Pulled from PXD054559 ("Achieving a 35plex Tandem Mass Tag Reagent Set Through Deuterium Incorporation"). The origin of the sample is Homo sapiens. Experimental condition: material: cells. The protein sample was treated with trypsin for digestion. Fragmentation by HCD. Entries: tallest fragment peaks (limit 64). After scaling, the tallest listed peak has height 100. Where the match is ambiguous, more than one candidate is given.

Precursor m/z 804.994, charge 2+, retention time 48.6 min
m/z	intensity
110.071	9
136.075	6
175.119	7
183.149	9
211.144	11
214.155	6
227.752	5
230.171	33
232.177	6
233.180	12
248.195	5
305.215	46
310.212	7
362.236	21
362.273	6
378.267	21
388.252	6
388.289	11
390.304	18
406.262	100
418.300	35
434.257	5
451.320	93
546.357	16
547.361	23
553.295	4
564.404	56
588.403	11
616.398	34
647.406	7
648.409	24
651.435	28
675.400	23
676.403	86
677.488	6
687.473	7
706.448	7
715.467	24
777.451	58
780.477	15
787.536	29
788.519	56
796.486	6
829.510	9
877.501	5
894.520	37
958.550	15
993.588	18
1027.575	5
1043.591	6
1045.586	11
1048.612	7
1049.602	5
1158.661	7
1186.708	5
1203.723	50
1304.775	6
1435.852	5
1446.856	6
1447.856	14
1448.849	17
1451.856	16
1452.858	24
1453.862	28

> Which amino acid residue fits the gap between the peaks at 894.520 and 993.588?
Subtraction gives 99.068, which matches the residue mass of valine (V) (99.068).

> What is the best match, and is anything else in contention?
[+304.2071]-TPLVNESLK[+304.2071]
Posterior probability: 99%

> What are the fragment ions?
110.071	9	unknown
136.075	6	unknown
175.119	7	unknown
183.149	9	int(PL-CO)
211.144	11	int(PL)
214.155	6	unknown
227.752	5	unknown
230.171	33	unknown
232.177	6	unknown
233.180	12	unknown
248.195	5	unknown
305.215	46	whole tag
310.212	7	int(PLV)
362.236	21	unknown
362.273	6	unknown
378.267	21	a(1)
388.252	6	unknown
388.289	11	unknown
390.304	18	unknown
406.262	100	b(1)
418.300	35	unknown
434.257	5	unknown
451.320	93	y(1)
546.357	16	unknown
547.361	23	unknown
553.295	4	int(PLVNE)
564.404	56	y(2)
588.403	11	a(3)
616.398	34	b(3)
647.406	7	unknown
648.409	24	unknown
651.435	28	y(3)
675.400	23	unknown
676.403	86	unknown
677.488	6	unknown
687.473	7	a(4)
706.448	7	unknown
715.467	24	b(4)
777.451	58	unknown
780.477	15	y(4)
787.536	29	unknown
788.519	56	unknown
796.486	6	precursor-NH3^2
829.510	9	b(5)
877.501	5	y(5)-NH3
894.520	37	y(5)
958.550	15	b(6)
993.588	18	y(6)
1027.575	5	b(7)-H2O
1043.591	6	unknown
1045.586	11	b(7)
1048.612	7	unknown
1049.602	5	unknown
1158.661	7	b(8)
1186.708	5	y(8)-NH3
1203.723	50	y(8)
1304.775	6	unknown
1435.852	5	unknown
1446.856	6	unknown
1447.856	14	unknown
1448.849	17	unknown
1451.856	16	unknown
1452.858	24	unknown
1453.862	28	unknown

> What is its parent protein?
Centrosomal protein 43 (CEP43, O95684), residues 55 to 63.